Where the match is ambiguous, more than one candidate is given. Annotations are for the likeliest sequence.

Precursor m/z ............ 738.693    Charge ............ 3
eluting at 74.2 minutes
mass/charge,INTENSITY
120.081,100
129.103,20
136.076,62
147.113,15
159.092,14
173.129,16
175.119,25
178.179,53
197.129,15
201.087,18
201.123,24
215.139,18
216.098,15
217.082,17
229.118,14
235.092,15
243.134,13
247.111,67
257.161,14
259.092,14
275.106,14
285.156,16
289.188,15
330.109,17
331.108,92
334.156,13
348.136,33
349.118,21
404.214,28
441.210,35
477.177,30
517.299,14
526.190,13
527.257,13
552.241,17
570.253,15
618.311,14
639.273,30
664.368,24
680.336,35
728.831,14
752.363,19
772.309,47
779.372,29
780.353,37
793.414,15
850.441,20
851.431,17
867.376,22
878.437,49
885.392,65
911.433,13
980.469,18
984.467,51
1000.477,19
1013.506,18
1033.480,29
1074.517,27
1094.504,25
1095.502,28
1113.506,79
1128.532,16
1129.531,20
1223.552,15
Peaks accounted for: 147.113 (y1 +K); 851.431 (y7); 980.469 (y8 +E); 1094.504 (y10 +GG); 1223.552 (y11 +E); 779.372 (b7); 878.437 (b8 +V); 129.103 (y1-H2O); 850.441 (a8); 120.081 (imm F); 1095.502 (y10+i)
Candidate sequences: {"LGEHNIDVLEGGEQ[+0.9840]FIDAEK": 0.75, "something else": 0.25}

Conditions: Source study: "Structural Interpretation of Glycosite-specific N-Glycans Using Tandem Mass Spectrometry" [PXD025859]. Sample conditions: organism: Mus musculus; material: brain; treatment: sialidase. The peptides come from proteins digested with trypsin. Spectra from Orbitrap Fusion Lumos, fragmentation method HCD.